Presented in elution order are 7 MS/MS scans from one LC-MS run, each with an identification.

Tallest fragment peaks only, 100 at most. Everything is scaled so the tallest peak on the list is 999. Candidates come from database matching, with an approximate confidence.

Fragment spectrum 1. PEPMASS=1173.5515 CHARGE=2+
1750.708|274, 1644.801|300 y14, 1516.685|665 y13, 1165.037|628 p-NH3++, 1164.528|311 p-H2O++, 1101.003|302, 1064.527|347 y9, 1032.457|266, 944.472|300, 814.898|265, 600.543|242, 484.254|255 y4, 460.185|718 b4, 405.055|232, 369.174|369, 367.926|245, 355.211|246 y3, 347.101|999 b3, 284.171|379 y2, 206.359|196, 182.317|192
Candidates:
- DAC[Carbamidomethyl]IIEKGEEHC[Carbamidomethyl]GHLIEAHK - high
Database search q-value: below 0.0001
Organism: Homo sapiens
Measured neutral mass: 2345.088 Da

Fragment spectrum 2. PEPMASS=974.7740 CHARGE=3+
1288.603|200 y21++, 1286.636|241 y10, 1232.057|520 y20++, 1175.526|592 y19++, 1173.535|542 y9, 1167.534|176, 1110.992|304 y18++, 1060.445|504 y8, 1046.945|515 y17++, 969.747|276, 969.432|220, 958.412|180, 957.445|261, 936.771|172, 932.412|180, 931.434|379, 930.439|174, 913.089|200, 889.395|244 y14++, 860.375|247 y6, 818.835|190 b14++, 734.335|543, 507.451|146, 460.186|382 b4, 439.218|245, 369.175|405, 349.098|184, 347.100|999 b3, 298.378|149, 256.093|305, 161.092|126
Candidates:
- DAC[Carbamidomethyl]IIEKGEEHC[Carbamidomethyl]GHLIEAHKEC[Carbamidomethyl]MR - high
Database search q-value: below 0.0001
Organism: Homo sapiens
Measured neutral mass: 2921.300 Da

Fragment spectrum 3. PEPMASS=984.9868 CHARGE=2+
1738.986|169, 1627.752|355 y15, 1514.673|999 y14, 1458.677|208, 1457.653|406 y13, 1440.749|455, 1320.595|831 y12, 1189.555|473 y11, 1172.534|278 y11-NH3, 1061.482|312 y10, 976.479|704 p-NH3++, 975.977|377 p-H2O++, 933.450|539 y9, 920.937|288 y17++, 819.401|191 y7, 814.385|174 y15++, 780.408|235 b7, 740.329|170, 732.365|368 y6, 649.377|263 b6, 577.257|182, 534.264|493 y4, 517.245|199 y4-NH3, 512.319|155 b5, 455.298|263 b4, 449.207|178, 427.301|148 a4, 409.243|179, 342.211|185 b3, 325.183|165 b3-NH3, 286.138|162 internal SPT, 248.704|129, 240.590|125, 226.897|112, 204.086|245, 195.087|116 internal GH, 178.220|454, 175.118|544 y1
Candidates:
- KNVLGHMQQGGSPTPFDR - very high
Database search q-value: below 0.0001
Organism: Homo sapiens
Measured neutral mass: 1967.959 Da

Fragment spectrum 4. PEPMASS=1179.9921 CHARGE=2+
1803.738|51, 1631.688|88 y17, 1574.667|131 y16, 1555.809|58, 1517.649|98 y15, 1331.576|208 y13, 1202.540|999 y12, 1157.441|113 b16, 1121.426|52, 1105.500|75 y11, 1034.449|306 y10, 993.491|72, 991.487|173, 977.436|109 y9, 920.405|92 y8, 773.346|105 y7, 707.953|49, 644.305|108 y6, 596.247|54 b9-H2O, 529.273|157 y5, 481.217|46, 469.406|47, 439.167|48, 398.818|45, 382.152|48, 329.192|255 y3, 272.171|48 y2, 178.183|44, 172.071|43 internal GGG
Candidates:
- VDGGGGGGGGGGGGEEPAGGFEDAEGPR - very high
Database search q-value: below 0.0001
Organism: Homo sapiens
Measured neutral mass: 2357.970 Da

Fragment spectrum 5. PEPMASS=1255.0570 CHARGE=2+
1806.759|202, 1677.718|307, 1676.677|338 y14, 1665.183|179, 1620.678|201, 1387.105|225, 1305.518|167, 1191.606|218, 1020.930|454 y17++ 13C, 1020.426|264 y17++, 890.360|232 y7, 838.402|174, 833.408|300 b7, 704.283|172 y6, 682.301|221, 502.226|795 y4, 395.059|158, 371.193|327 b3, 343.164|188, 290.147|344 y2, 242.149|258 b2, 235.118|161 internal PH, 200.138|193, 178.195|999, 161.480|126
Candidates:
- LQEVPHEGPMC[Carbamidomethyl]DLLWSDPDDR - high
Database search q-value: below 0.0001
Measured neutral mass: 2508.099 Da

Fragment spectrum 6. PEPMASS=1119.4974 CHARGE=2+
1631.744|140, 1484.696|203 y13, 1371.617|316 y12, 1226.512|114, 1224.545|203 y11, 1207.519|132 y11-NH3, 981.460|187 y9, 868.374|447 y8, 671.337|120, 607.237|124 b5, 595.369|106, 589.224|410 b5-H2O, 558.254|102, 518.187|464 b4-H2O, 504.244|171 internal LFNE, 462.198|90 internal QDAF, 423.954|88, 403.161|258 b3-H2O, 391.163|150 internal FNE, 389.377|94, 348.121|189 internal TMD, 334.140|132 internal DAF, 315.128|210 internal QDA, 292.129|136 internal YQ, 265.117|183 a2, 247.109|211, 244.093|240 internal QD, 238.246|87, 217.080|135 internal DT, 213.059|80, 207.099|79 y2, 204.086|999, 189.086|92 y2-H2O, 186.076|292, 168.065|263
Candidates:
- EYQDAFLFNELKGETMDTS - high
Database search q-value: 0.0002
Organism: Homo sapiens
Measured neutral mass: 2236.980 Da

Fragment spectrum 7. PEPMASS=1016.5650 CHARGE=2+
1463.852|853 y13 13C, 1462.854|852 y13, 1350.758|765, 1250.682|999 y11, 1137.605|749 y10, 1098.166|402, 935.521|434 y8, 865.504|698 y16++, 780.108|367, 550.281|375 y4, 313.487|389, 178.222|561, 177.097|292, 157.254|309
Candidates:
- GASSPGILVLTTGLSKPFMR - high
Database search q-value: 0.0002
Organism: Homo sapiens
Measured neutral mass: 2031.115 Da

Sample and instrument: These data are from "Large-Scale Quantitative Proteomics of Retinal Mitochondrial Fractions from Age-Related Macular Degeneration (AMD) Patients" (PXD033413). organism=Homo sapiens. Conditions of this sample: material: retinal pigment epithelium, organelle-enriched fraction; clinical group: early AMD (Minnesota Grading System stage 2). Protein digestion was performed with trypsin. Spectrometer: Orbitrap Fusion Lumos.